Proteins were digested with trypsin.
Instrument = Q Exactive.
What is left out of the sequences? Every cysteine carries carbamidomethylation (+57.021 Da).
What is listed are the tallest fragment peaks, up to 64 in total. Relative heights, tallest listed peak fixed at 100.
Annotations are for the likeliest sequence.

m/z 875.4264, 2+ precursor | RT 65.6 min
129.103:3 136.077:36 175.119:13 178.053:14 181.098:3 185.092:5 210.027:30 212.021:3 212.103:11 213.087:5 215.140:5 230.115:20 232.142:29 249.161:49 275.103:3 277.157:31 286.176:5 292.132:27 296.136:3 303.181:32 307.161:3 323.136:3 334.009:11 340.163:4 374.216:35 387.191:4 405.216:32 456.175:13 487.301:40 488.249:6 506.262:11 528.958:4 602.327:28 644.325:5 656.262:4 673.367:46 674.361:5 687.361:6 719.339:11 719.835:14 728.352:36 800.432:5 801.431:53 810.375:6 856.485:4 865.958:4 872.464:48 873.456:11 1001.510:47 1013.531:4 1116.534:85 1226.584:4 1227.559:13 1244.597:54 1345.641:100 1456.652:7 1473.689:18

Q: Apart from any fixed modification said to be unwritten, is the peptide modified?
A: Negative.

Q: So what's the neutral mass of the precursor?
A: 1748.838 Da, obtained as 2 × (m/z − 1.00728).

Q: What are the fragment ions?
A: Imm-Y at 136.077, y1 at 175.119, int(QT-H2O) at 212.103, int(QT) at 230.115, y2 at 232.142, a2 at 249.161, b2 at 277.157, int(YQ) at 292.132, y3 at 303.181, y4 at 374.216, b3 at 405.216, y5 at 487.301, b4-H2O at 488.249, b4 at 506.262, y6 at 602.327, y7 at 673.367, y14-H2O(2+) at 728.352, y8 at 801.431, y15-NH3(2+) at 810.375, y9 at 872.464, y10 at 1001.510, y11 at 1116.534, y12-H2O at 1226.584, y12-NH3 at 1227.559, y12 at 1244.597, y13 at 1345.641, y14 at 1473.689

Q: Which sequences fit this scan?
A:
#1 IYQTQDEAQADLAAGR (confident, 99%)

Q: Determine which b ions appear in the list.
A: b2, b3 and b4.

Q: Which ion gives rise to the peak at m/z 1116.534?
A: That peak, m/z 1116.534, is y11: the last 11 residues (DEAQADLAAGR), charge 1+.

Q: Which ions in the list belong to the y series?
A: y1, y2, y3, y4, y5, y6, y7, y8, y9, y10, y11, y12, y13 and y14.